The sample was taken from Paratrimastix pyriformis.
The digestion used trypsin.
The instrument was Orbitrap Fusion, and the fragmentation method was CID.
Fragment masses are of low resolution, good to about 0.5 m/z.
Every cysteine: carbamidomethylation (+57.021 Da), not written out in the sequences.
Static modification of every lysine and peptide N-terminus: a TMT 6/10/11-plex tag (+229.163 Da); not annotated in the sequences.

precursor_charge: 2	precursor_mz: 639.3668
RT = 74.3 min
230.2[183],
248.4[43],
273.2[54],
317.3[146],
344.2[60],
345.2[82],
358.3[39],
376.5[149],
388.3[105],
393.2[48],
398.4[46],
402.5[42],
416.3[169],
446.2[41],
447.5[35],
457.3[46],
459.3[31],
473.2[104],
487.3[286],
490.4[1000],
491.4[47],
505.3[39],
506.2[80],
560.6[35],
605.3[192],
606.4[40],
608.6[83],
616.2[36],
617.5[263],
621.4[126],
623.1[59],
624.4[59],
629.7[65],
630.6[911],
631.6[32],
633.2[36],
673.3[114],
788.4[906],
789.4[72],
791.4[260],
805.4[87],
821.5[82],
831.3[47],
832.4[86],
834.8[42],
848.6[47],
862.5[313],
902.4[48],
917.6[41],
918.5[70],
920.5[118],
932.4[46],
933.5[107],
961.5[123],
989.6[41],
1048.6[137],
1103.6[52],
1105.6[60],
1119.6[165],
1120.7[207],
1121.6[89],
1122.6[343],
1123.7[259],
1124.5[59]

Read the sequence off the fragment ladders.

Given a precursor m/z of 639.3668 and a charge of 2+, the neutral mass equals 1276.719 Da.

y series, read from the C-terminus, beginning at water plus a proton (19.018):
y1 376.5: +357.5 = K(+229.16)
y2 490.4: +113.9 = N
y3 605.3: +114.9 = D
y4 791.4: +186.1 = W
y5 862.5: +71.1 = A
y6 961.5: +99.0 = V
Gap between the last y ion and the whole peptide (MH+): 316.2 = S with the terminal +229.16

The b ions, taken from the N-terminus, build up from a proton (1.007):
b1 317.3: +316.3 = S with the terminal +229.16
b2 416.3: +99.0 = V
b3 487.3: +71.0 = A
b4 673.3: +186.0 = W
b5 788.4: +115.1 = D
b6 902.4: +114.0 = N
Spacing between the final b ion and MH+ minus water: 357.3 = K(+229.16)

Matched to SVAWDNK, 1276.718 Da calc.

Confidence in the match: 0.99
Peak labels:
- b1, 317.3
- y1-H2O, 358.3
- y1, 376.5
- a2, 388.3
- b2-H2O, 398.4
- b2, 416.3
- a3, 459.3
- b3, 487.3
- y2, 490.4
- y2 13C, 491.4
- y3, 605.3
- y3 13C, 606.4
- precursor-H2O^2, 630.6
- b4, 673.3
- b5, 788.4
- b5 13C, 789.4
- y4, 791.4
- y5, 862.5
- b6, 902.4
- y6, 961.5